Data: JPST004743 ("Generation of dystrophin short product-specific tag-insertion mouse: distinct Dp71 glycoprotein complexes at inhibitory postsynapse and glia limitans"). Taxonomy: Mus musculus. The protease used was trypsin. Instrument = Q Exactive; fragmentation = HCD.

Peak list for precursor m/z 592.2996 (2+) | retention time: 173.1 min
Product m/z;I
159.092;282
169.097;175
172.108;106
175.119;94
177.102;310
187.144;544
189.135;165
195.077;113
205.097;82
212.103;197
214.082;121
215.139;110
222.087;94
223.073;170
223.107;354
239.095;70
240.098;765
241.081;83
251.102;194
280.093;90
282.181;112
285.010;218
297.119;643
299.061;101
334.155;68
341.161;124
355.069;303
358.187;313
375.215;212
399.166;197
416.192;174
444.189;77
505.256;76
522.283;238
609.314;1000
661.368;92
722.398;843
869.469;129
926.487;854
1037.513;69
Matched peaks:
189.14: y1
375.22: y2
522.28: y3
609.31: y4
722.40: y5
869.47: y6
926.49: y7
172.11: y1-NH3
358.19: y2-NH3
505.26: y3-NH3
1037.51: y8-NH3
240.10: b2-H2O
241.08: b2-NH3
297.12: b3-H2O
444.19: b4-H2O
177.10: int(GF-CO)
205.10: int(GF)
334.16: int(FW)
159.09: immonium W
Candidates:
1) EQGFLSFWR(+14.02), probability 0.90
Chemical formula: C57H78N14O14
Precursor error: +2.1 ppm
Explained intensity: 63%
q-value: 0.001
Species: Mus musculus